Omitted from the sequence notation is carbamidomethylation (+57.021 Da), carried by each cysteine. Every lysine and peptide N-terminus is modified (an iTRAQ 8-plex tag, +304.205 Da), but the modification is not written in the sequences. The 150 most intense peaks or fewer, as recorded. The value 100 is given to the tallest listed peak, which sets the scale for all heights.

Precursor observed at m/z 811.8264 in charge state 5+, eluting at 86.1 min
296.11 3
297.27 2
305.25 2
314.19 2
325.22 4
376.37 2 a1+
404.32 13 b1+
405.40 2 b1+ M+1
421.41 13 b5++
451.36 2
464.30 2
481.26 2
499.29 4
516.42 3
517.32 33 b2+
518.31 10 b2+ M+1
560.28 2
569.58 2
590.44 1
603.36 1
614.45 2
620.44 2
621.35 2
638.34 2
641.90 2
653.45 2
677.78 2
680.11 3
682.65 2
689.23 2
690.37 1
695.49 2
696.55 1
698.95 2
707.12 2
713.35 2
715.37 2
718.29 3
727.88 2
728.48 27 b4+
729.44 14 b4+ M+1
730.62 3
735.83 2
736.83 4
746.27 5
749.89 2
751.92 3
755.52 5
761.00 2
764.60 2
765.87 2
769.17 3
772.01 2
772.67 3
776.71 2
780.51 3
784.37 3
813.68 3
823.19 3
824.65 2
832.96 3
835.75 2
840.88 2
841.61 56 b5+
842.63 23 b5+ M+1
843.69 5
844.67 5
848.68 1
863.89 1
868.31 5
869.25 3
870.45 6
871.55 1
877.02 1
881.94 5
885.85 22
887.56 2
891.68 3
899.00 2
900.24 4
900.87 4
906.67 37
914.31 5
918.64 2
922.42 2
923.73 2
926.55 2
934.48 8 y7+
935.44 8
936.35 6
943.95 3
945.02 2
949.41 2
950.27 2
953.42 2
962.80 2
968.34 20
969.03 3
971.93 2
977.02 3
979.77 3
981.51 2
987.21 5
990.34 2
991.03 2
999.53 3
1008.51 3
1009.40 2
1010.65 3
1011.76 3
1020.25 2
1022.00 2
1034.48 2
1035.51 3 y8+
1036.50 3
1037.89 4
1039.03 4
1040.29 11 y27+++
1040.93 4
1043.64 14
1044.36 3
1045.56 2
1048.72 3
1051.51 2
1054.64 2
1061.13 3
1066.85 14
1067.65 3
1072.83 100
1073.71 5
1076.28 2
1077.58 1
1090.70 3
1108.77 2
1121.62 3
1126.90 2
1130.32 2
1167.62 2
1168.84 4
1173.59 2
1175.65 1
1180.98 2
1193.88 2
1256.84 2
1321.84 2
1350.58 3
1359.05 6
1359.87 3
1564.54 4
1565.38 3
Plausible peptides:
1. VIPNLPSEGQPALVEIHSLETLLQHTPEQEEM[+15.9949]R - 99%
Modifications: oxidation on M32 | Calculated mass: 4054.0988 Da | Precursor error: -0.8 ppm | Explained intensity: 28% | Measured neutral mass: 4054.096 Da | Order not fixed by the main ion series: P3-N4, S7-H25, P27-R33

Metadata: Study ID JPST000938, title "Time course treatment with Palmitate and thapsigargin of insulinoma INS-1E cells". Sample: Rattus rattus. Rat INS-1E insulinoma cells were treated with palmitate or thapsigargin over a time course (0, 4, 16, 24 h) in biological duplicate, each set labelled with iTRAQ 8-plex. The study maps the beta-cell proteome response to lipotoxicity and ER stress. The protease here was trypsin. Peptides were fragmented with CID and the spectra were recorded on LTQ Orbitrap Velos. Fragment masses are of low resolution, good to about 0.5 m/z.